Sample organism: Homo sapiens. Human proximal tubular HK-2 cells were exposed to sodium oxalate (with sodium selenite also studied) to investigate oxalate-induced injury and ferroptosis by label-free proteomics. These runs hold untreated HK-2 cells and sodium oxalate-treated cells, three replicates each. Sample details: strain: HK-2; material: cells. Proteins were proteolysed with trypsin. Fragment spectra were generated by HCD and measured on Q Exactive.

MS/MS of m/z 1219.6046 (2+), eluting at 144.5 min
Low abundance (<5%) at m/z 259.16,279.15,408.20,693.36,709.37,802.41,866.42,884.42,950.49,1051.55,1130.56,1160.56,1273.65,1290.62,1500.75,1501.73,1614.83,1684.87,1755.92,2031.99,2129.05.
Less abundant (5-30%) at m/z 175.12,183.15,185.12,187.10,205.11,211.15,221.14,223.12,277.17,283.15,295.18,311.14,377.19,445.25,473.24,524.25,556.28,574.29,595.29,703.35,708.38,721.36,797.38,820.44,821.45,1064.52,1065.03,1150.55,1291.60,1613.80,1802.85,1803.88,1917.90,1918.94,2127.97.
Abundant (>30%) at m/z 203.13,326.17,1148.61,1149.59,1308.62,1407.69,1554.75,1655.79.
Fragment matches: 175.12 is y1 +R | 377.19 is y3 +SD | 524.25 is y4 +F | 595.29 is y5 +A | 708.38 is y6 +I | 821.45 is y7 +I | 950.49 is y8 +E | 1051.55 is y9 +T | 1148.61 is y10 +P | 1308.62 is y11 +C[+57.0215] | 1407.69 is y12 +V | 1554.75 is y13 +F | 1655.79 is y14 +T | 1802.85 is y15 +F | 1917.90 is y16 +D | 1064.52 is y18^2+ +PL | 311.14 is b2 +FY | 408.20 is b3 +P | 884.42 is b7 | 1130.56 is b9 +FV | 1290.62 is y11-H2O | 1291.60 is y11-NH3 | 866.42 is b7-H2O | 283.15 is a2 | 473.24 is int(PLDF) | 574.29 is int(PLDFT) | 1065.03 is y18^2+ iso1
Peptide: FYPLDFTFVC[+57.0215]PTEIIAFSDR
Match probability: 0.99
Next best: -
Theoretical neutral mass: 2437.1664 Da; Intensity explained: 54%; Precursor neutral mass: 2437.195 Da; Cleavage: one end was not made by the enzyme